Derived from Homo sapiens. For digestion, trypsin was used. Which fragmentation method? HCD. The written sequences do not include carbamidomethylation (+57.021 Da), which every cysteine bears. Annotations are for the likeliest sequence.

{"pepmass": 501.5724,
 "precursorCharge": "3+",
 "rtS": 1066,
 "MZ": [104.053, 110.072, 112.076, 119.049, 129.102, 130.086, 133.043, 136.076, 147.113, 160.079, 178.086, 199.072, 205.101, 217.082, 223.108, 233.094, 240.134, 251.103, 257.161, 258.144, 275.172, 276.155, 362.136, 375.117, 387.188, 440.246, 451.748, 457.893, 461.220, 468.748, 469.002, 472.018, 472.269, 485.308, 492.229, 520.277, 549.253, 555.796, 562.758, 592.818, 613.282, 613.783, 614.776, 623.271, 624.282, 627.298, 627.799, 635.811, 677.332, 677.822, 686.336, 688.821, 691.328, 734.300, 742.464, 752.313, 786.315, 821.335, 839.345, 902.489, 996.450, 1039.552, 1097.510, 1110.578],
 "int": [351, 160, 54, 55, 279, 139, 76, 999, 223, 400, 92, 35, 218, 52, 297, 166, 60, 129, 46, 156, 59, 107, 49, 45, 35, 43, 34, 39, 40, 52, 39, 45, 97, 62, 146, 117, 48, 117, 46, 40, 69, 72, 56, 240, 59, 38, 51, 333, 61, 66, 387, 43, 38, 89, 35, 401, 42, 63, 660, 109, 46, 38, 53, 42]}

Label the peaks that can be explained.
- y1 +K, 147.113
- y2 +Q, 275.172
- y4 +PL, 485.308
- y6 +RT, 742.464
- y7 +C, 902.489
- y7^2, 451.748
- y8 +H, 1039.552
- y8^2, 520.277
- y9 +A, 1110.578
- y9^2, 555.796
- y10^2 +C, 635.811
- y11^2 +T, 686.336
- y11^3, 457.893
- b2 +MT, 233.094
- b10^2, 614.776
- y1-H2O, 129.102
- y1-NH3, 130.086
- y2-H2O, 257.161
- y2-NH3, 258.144
- y10-NH3^2, 627.298
- y11-H2O^2, 677.332
- y11-NH3^2, 677.822
- b3-H2O, 375.117
- a2, 205.101
- imm. M, 104.053
- imm. H, 110.072
- imm. C(cam), 133.043
- y10-NH3^2 isotope, 627.799

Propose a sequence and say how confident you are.
MTCAHCRTPLQK, 99%